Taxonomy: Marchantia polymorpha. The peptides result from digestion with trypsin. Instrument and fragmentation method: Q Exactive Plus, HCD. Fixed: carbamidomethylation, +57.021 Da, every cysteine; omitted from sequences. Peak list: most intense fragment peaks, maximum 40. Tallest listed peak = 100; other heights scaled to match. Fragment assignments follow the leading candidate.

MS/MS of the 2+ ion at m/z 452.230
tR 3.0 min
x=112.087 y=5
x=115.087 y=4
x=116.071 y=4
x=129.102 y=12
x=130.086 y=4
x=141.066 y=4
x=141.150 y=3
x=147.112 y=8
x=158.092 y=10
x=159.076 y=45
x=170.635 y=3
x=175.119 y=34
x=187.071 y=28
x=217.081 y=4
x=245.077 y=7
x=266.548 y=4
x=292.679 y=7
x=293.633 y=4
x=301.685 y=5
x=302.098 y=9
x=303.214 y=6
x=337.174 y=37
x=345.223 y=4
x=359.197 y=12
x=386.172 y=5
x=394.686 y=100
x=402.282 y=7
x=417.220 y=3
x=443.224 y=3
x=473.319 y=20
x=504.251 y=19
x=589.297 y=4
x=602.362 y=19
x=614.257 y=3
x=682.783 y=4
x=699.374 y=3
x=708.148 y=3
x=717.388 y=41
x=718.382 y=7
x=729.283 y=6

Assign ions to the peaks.
y1 +K at 147.11, y2 +R at 303.21, y3 +V at 402.28, y4 +A at 473.32, y5 +E at 602.36, y5^2 at 301.69, y6 +D at 717.39, y6^2 at 359.20, b2 +DA at 187.07, b3 +D at 302.10, y1-H2O at 129.10, y1-NH3 at 130.09, y5-H2O^2 at 292.68, y6-H2O at 699.37, a2 at 159.08, p-H2O^2 at 443.22, int(DE-CO) at 217.08, int(DE) at 245.08, imm. R-NH3 at 112.09

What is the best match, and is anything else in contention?
DADEAVRK
Assignment confidence: very strong, 99%
Next best: none found

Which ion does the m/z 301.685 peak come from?
Peak m/z 301.685 -> y5^2: the last 5 residues (EAVRK), charge 2+.

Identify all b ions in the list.
b2 and b3.

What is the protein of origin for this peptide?
Uncharacterized protein (AXG93_1713s1100, A0A176VQZ3), residues 1088 to 1095; the same sequence is also encoded elsewhere (other genes: 1).